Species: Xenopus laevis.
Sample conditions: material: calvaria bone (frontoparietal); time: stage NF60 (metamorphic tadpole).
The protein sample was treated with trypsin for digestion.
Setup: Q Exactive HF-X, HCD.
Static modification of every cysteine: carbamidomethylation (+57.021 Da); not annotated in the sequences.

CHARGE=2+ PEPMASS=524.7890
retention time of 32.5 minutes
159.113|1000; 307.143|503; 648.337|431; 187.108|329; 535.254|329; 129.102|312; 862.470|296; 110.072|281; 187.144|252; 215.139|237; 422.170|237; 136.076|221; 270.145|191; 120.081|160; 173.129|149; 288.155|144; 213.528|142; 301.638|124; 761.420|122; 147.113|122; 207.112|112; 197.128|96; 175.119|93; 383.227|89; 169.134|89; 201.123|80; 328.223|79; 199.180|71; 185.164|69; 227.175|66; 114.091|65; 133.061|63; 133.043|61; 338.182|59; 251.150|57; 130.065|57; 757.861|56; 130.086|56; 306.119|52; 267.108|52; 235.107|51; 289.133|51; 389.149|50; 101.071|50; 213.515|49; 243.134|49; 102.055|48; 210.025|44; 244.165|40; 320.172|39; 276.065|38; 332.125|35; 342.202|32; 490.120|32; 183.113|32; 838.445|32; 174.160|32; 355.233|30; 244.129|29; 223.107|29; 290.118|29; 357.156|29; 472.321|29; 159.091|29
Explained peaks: y1-H2O 129.102, y1-NH3 130.086, C(cam) immonium 133.043, y1 147.113, a2 159.113, int(VT-CO) 173.129, int(VT-H2O) 183.113, b2 187.108, int(TL-CO) 187.144, int(TL-H2O) 197.128, int(LI-CO) 199.180, int(VT) 201.123, int(TL) 215.139, int(LI) 227.175, b3-H2O 270.145, int(DC) 276.065, b3 288.155, y2-H2O 289.133, y2-NH3 290.118, y2 307.143, int(TLI) 328.223, int(ILD) 342.202, b4-H2O 383.227, int(LDC) 389.149, y3 422.170, y4 535.254, y5 648.337, y6 761.420, y7 862.470
Peptide candidates:
#1 SVTLILDCK, 99%
PTMs: only the fixed ones; Chemical formula: C45H81N11O15S; Theoretical neutral mass: 1047.5634 Da; Mass error: +0.0 ppm; Intensity explained: 69%; Cleavages seen: 7 of 8; Measured neutral mass: 1047.563 Da